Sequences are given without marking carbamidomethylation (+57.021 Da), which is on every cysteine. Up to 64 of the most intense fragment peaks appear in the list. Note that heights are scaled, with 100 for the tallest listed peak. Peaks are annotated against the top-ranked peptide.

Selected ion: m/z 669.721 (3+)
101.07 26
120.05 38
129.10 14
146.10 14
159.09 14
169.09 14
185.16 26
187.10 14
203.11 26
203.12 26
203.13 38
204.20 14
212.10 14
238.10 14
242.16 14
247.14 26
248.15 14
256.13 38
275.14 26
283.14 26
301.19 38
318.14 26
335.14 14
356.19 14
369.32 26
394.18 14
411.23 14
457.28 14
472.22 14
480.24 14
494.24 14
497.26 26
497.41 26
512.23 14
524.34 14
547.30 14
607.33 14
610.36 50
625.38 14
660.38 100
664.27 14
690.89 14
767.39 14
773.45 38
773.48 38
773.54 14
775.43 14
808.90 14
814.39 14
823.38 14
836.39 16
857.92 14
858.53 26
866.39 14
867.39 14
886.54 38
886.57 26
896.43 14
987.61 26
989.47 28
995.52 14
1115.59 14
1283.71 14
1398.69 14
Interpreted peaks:
547.30 → y5+
660.38 → y6+
773.48 → y7+
886.57 → y8+
987.61 → y9+
256.13 → b2+
497.26 → b4+
610.36 → b5+
129.10 → y1-H2O+
1283.71 → y12-NH3+
690.89 → y13-NH3++
480.24 → b4-NH3+
283.14 → PGQ internal
101.07 → immonium Q
Possible sequences:
1) [Acetyl]-VNIQLPGQQTLLITEVAK, speculative
Precursor neutral mass: 2006.141 Da

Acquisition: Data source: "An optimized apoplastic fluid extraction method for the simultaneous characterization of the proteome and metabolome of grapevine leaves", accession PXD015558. Derived from Vitis vinifera. Sample details: material: leaf apoplastic fluid; extract: apoplastic proteins, methanol/ammonium acetate precipitated, in-gel trypsin digest. Cleaved with trypsin. The instrument in this experiment was TripleTOF 6600.